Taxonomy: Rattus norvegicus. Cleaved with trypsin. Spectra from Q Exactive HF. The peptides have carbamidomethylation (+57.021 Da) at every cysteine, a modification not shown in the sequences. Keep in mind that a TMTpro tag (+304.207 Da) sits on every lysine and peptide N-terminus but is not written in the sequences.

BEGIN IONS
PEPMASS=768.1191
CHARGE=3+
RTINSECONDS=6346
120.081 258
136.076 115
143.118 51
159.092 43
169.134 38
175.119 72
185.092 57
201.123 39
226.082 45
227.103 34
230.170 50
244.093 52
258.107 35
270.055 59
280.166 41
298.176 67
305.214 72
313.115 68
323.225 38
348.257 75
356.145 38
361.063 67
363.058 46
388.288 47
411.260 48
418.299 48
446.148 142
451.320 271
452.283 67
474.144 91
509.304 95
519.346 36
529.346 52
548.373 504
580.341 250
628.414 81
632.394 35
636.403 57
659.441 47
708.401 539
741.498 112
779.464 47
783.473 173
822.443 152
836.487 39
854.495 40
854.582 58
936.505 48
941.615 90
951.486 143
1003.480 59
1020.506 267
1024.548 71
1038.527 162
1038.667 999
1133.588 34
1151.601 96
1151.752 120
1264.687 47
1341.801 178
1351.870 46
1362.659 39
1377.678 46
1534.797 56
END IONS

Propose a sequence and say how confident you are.
FGAQNESLLPSILVLLQR 99%

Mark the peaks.
175.119  y1 +R
529.346  y4 +LLQ
628.414  y5 +V
741.498  y6 +L
854.582  y7 +I
941.615  y8 +S
1038.667  y9 +P
1151.752  y10 +L
1351.870  y12 +SL
452.283  b1 +F
509.304  b2 +G
580.341  b3 +A
708.401  b4 +Q
822.443  b5 +N
951.486  b6 +E
1038.527  b7 +S
1151.601  b8 +L
1264.687  b9 +L
1020.506  b7-H2O
1133.588  b8-H2O
185.092  PS internal
201.123  SL internal
226.082  NE-H2O internal
244.093  NE internal
280.166  LPS-H2O internal
298.176  LPS internal
411.260  SLLP internal
120.081  F immonium
305.214  intact tag

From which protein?
Coatomer subunit gamma-2 (Copg2, D4ABY2), residues 497 to 514.

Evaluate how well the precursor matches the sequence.
The computed m/z is 768.1200; the error is therefore -1.1 ppm.

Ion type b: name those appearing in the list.
b1, b2, b3, b4, b5, b6, b7, b8 and b9.

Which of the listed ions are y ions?
y1, y4, y5, y6, y7, y8, y9, y10 and y12.